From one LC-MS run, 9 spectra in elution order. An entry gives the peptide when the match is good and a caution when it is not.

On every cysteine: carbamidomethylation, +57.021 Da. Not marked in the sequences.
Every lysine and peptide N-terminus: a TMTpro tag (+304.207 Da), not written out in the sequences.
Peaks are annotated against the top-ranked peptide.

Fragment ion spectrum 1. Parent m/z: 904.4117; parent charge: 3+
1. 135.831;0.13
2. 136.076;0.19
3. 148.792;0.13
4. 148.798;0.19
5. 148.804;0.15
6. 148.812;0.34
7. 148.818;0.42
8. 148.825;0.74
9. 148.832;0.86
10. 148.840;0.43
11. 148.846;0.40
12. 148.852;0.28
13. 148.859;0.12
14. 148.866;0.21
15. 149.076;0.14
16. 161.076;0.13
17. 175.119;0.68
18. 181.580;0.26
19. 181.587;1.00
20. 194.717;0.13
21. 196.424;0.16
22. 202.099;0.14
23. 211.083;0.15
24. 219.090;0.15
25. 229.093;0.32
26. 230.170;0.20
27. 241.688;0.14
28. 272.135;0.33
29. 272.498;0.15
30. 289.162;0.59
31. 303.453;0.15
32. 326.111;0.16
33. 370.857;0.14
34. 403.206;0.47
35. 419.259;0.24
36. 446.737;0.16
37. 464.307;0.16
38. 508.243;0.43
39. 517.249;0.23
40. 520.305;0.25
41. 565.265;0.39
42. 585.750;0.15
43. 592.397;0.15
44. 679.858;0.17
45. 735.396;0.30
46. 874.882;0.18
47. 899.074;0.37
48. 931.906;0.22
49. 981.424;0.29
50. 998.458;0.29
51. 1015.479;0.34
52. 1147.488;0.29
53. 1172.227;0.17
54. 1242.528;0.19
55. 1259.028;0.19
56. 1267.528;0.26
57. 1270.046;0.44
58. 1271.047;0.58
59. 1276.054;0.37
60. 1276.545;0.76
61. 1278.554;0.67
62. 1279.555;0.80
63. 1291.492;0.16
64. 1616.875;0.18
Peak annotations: [(175.12, "y1 +R"), (289.16, "y2 +N"), (403.21, "y3 +N"), (517.25, "y4 +N"), (1015.48, "y8"), (508.24, "y8²⁺"), (565.27, "y9²⁺ +N"), (874.88, "y14²⁺"), (931.91, "y15²⁺ +N"), (419.26, "b1 +N"), (520.31, "b2 +T"), (735.40, "b4 +TN"), (272.14, "y2-NH3"), (998.46, "y8-NH3"), (136.08, "immonium Y")]
Putative peptide: NTTNNNNNYNNNNNNRNNNR (prob. 98%)
Error: -3.4 ppm
Explained intensity: 26%

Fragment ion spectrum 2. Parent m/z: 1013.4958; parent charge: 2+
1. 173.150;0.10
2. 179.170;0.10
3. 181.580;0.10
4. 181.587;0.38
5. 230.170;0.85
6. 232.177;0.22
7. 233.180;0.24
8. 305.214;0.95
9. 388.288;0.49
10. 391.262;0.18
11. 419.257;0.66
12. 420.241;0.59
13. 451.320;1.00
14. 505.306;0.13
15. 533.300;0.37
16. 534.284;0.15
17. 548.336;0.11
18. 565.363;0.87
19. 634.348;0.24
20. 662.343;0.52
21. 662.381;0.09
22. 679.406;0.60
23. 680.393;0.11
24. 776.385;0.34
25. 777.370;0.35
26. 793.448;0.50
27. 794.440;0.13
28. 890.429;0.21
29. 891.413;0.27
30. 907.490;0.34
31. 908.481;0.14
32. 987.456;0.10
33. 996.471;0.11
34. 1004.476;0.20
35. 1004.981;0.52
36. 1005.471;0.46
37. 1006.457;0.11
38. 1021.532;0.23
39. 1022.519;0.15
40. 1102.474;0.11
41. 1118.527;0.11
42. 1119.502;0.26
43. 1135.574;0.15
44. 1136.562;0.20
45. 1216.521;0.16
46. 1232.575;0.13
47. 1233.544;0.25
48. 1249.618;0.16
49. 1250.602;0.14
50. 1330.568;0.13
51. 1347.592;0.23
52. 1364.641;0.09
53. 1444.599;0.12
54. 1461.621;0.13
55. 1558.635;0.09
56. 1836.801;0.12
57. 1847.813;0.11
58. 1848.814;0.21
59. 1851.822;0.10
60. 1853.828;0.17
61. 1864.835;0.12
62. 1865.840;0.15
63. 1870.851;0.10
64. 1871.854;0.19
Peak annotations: no ion series assigned
Putative peptide: unidentified

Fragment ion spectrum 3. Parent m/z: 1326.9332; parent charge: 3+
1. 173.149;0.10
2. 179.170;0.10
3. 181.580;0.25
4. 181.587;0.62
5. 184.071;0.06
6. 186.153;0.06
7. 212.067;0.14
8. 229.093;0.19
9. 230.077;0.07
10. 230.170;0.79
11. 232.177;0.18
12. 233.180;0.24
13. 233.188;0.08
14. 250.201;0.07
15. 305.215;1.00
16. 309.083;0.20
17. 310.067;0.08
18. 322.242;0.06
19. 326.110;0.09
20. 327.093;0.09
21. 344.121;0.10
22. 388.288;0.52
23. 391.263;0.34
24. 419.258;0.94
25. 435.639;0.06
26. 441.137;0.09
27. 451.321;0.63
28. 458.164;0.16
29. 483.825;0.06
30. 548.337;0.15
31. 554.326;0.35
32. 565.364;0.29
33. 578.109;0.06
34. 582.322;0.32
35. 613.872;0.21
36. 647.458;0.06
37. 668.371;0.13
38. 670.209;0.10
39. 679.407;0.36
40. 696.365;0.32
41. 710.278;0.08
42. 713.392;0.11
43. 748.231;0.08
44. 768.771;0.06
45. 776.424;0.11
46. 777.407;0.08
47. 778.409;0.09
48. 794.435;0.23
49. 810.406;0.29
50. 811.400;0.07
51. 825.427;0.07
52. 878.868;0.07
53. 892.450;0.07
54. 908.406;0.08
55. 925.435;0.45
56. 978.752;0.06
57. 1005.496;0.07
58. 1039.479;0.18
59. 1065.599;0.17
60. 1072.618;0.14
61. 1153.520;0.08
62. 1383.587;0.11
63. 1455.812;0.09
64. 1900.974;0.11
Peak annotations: [(451.32, "y1 +K"), (565.36, "y2 +N"), (679.41, "y3 +N"), (419.26, "b1 +N"), (582.32, "b2 +Y"), (696.37, "b3 +N"), (810.41, "b4 +N"), (925.44, "b5 +D"), (1039.48, "b6 +N"), (1153.52, "b7 +N"), (548.34, "y2-NH3"), (776.42, "y4-NH3"), (908.41, "b5-NH3"), (391.26, "a1"), (554.33, "a2"), (668.37, "a3"), (344.12, "NND internal"), (458.16, "NNDN internal"), (305.22, "cleaved tag")]
Putative peptide: NYNNDNNNDNNDNNNNDNNNDKNNNK (prob. 90%)
Error: -3.7 ppm
Explained intensity: 50%

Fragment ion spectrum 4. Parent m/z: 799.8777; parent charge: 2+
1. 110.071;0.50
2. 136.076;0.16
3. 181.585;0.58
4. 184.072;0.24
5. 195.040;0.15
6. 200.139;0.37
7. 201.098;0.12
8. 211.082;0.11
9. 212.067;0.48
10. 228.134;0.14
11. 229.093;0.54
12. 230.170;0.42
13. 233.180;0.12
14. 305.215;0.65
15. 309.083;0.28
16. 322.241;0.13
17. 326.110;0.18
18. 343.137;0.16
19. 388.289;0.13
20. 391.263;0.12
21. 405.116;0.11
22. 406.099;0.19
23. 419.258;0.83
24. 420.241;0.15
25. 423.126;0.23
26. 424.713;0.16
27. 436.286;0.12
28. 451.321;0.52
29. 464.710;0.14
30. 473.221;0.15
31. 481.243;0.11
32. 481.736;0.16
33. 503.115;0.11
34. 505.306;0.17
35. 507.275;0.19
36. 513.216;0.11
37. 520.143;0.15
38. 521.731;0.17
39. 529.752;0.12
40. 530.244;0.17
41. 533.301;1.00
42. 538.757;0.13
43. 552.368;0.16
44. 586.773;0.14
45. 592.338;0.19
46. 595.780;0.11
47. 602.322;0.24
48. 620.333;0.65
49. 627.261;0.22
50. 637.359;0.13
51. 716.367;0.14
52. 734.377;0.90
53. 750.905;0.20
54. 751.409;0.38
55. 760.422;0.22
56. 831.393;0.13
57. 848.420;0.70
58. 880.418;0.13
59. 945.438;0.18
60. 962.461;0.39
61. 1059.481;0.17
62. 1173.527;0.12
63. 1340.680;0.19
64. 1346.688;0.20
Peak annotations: [(419.26, "b1 +N"), (533.30, "b2 +N"), (620.33, "b3 +S"), (734.38, "b4 +N"), (848.42, "b5 +N"), (962.46, "b6 +N"), (602.32, "b3-H2O"), (716.37, "b4-H2O"), (831.39, "b5-NH3"), (945.44, "b6-NH3"), (1059.48, "b7-NH3"), (1173.53, "b8-NH3"), (391.26, "a1"), (505.31, "a2"), (592.34, "a3"), (343.14, "NNN internal"), (136.08, "immonium Y"), (305.22, "cleaved tag")]
Putative peptide: NNSNNNNNNIY (prob. 90%)
Error: +0.2 ppm
Explained intensity: 41%

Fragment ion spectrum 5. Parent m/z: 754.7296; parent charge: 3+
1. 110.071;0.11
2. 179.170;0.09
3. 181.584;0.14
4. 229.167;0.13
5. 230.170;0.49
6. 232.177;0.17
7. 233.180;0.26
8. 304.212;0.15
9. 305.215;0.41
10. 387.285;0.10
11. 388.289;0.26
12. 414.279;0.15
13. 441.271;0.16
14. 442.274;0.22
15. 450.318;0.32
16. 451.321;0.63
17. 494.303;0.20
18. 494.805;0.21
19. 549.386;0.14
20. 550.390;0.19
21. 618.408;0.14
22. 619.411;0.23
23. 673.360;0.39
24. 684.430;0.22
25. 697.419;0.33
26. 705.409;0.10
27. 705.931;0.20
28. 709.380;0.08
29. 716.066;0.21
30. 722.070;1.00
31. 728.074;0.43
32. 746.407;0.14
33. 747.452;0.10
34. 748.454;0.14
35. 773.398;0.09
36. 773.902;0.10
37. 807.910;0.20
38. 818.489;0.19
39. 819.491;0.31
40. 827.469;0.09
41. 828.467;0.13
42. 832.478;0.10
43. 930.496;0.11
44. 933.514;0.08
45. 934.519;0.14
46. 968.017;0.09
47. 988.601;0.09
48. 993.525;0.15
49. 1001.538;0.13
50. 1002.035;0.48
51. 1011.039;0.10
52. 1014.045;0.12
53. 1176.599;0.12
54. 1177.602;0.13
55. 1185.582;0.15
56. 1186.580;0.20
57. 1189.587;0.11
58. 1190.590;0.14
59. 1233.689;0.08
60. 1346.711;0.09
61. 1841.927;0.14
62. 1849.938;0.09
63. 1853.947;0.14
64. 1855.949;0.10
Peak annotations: [(451.32, "y1 +K"), (832.48, "y4 +SFF"), (988.60, "y5 +R"), (494.81, "y5²⁺"), (930.50, "b4"), (1176.60, "b6-H3PO4"), (746.41, "a3"), (722.07, "p-H3PO4³⁺"), (305.22, "cleaved tag"), (1177.60, "b6-H3PO4 iso1")]
Putative peptide: LY[Phospho]IRYT[Phospho]RSFFK (prob. 15%); else LY[Phospho]IRY[Phospho]TRSFFK (prob. 10%)
The site of the modification is ambiguous.

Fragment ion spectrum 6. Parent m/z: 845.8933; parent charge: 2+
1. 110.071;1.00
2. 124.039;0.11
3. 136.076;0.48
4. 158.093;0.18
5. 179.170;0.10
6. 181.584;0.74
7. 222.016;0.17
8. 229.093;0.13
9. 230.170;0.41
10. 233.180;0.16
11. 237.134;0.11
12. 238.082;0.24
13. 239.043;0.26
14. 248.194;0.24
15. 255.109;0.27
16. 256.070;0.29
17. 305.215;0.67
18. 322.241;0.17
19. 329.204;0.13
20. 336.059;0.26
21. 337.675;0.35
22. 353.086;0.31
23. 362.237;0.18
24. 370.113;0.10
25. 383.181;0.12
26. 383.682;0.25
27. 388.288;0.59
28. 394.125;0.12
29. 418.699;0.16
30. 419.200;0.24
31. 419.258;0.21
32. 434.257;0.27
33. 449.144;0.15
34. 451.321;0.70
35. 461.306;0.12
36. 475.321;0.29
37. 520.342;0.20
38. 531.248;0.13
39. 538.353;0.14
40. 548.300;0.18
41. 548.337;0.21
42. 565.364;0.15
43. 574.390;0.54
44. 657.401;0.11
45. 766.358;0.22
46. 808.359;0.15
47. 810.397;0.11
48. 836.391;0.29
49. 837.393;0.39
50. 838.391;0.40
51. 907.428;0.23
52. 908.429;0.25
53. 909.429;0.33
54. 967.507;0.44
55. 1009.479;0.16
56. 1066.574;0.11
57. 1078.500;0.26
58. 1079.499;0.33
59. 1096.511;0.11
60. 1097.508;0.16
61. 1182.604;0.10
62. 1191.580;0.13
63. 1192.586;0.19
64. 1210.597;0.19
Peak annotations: no ion series assigned
Putative peptide: not identified

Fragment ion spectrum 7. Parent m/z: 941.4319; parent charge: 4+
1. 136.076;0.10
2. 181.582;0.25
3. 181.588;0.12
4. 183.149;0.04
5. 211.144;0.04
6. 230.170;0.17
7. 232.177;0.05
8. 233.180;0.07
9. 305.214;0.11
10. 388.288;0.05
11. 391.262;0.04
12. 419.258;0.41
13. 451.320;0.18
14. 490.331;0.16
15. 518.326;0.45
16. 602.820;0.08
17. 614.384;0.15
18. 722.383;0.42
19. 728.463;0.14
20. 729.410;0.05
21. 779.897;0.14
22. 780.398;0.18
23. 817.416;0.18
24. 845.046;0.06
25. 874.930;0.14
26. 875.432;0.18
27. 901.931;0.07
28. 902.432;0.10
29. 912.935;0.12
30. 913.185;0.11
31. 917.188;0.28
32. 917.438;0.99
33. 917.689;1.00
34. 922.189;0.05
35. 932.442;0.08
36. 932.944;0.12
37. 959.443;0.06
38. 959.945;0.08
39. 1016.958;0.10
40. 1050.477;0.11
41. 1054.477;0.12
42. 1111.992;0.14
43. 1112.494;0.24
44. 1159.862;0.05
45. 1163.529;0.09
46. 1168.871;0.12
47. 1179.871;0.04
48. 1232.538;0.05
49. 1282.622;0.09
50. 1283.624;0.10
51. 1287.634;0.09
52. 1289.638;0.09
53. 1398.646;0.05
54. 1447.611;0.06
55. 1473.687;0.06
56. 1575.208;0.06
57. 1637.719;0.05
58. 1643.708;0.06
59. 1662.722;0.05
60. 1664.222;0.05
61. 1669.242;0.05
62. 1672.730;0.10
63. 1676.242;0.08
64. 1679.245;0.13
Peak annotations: no ion series assigned
Putative peptide: no reliable match

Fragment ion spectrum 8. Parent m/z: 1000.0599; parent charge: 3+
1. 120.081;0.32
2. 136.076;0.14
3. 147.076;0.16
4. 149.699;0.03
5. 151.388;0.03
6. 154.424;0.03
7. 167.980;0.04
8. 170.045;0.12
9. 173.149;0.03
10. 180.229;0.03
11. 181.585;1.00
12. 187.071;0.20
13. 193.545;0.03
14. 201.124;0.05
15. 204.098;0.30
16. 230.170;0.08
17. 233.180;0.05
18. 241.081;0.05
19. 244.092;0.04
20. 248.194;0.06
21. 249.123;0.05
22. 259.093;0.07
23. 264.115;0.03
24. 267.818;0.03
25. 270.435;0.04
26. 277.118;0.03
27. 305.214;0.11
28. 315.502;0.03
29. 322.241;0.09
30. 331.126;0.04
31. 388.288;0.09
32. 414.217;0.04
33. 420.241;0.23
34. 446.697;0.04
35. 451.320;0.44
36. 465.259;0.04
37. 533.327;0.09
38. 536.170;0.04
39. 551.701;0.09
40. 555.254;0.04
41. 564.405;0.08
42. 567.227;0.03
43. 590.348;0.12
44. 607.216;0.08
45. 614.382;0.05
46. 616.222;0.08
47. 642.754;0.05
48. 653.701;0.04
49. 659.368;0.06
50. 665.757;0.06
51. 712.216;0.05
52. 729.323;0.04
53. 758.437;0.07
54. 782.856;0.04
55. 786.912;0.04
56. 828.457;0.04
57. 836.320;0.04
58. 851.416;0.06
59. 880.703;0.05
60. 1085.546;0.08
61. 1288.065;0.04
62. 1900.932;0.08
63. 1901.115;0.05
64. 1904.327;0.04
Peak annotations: no ion series assigned
Putative peptide: not identified

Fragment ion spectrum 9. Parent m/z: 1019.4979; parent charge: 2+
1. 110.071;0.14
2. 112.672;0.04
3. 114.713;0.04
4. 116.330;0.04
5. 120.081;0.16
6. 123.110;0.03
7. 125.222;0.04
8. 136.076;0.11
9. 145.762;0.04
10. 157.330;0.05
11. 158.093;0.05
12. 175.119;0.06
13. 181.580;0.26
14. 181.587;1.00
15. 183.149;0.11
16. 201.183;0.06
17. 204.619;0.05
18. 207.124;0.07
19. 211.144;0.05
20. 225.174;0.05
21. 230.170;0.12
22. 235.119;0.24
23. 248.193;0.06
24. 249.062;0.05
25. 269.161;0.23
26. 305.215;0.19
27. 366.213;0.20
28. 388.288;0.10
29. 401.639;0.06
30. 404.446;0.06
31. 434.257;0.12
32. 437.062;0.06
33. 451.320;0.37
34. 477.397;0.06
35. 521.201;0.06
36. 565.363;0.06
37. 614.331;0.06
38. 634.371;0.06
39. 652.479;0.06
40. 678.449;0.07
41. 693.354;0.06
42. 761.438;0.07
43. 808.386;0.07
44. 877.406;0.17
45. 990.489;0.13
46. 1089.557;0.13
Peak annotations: no ion series assigned
Putative peptide: no reliable match

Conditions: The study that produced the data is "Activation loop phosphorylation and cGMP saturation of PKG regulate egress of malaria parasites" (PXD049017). Species sampled: Plasmodium falciparum 3D7. Saponin-lysed schizonts, urea extraction, LysC/trypsin digestion, TMTpro 18-plex labelling, SMOAC (TiO2 and Fe-NTA) phosphopeptide enrichment, high-pH reversed-phase fractionation; nanoLC on 50 cm EASY-Spray column, Orbitrap DDA with HCD MS2 and SPS MS3. The sample: strain: 3D7; material: schizonts; treatment: compound 2 for 2 h then washout for 15 min; extract: phosphopeptides (SMOAC TiO2 and Fe-NTA), high pH reversed-phase fraction; tmt mix: PKG-GFP control, pkg T695A and pkg T695E lines (rapamycin treated), 3 biological x 2 technical replicates; fraction: 4. The digest was prepared with trypsin. Instrument: Orbitrap Eclipse (fragmentation by HCD).